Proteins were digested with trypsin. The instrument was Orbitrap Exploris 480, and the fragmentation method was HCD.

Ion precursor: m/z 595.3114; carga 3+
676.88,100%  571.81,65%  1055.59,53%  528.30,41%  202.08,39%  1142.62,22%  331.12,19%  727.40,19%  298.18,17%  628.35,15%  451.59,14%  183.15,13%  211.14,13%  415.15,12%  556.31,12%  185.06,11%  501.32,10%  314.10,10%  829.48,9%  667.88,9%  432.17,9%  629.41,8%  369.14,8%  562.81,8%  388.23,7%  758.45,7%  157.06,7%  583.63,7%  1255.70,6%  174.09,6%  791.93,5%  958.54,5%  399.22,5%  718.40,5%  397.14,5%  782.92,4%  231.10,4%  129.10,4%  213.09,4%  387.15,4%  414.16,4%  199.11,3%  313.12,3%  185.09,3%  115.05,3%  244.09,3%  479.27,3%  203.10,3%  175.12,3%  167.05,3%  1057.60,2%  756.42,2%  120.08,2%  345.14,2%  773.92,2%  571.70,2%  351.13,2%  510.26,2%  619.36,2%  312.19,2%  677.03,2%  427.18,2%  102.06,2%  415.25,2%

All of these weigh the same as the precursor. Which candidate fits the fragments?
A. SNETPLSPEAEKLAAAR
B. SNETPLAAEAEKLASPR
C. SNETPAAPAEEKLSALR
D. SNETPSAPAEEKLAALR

SNETPLSPEAEKLAAAR (A).

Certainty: very high, 99%
Identified fragments: y1 175.12, y4 388.23, y5 501.32, y6 629.41, y7 758.45, y8 829.48, y8(2+) 415.25, y9 958.54, y10 1055.59, y10(2+) 528.30, y11 1142.62, y11(2+) 571.81, y12 1255.70, y12(2+) 628.35, y13(2+) 676.88, y14(2+) 727.40, y15(2+) 791.93, b2 202.08, b3 331.12, b4 432.17, y11-18(2+) 562.81, y12-18(2+) 619.36, y13-18(2+) 667.88, y14-18(2+) 718.40, y15-18(2+) 782.92, b2-17 185.06, b3-18 313.12, b3-17 314.10, b4-18 414.16, b4-17 415.15, a2 174.09, PL-28 internal 183.15, SP internal 185.09, TP internal 199.11, ET-28 internal 203.10, PL internal 211.14, ET-18 internal 213.09, ET internal 231.10, NE internal 244.09, PLS internal 298.18, TPL internal 312.19, NET internal 345.14, TPLS internal 399.22, PEAE internal 427.18, imm E 102.06